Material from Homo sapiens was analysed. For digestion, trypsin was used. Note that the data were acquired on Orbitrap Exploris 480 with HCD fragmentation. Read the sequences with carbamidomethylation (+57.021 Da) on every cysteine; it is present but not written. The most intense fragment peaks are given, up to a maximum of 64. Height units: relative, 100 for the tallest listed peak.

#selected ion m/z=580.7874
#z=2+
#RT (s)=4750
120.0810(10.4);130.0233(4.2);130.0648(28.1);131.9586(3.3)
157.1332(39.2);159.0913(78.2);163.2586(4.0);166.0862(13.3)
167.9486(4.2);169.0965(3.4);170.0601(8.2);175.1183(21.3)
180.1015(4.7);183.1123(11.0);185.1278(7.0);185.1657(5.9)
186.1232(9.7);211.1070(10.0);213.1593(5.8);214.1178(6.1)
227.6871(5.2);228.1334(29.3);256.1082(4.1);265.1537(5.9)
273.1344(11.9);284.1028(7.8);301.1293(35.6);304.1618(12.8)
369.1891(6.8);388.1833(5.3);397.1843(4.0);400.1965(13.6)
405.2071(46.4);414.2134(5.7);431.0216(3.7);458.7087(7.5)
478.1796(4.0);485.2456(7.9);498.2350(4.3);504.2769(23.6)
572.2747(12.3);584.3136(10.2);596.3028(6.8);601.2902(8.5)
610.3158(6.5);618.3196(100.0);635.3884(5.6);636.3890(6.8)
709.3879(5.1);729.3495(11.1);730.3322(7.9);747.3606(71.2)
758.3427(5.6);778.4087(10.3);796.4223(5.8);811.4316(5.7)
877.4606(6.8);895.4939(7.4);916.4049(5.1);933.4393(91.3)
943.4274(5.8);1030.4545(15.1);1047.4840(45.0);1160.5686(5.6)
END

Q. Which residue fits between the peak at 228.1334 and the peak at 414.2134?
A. The gap equals 186.0800 and corresponds to tryptophan (W), which has a residue mass of 186.0793.

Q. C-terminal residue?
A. Arginine, symbol R.

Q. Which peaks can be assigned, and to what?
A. 175.12 is y1, 304.16 is y2, 405.21 is y3, 504.28 is y4, 618.32 is y5, 747.36 is y6, 933.44 is y7, 1047.48 is y8, 228.13 is b2, 414.21 is b3, 388.18 is y3-NH3, 601.29 is y5-NH3, 729.35 is y6-H2O, 730.33 is y6-NH3, 916.40 is y7-NH3, 458.71 is y7-NH3 2+, 1030.45 is y8-NH3, 211.11 is b2-NH3, 397.18 is b3-NH3, 572.27 is p-NH3 2+, 1160.57 is p, 186.12 is NV-CO internal, 214.12 is NV internal, 273.13 is NW-CO internal, 301.13 is NW internal, 159.09 is immonium W

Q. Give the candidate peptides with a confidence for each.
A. INWENVTER
Reliability: 0.99

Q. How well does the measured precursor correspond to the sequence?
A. -1.7 ppm, based on a calculated m/z of 580.7884.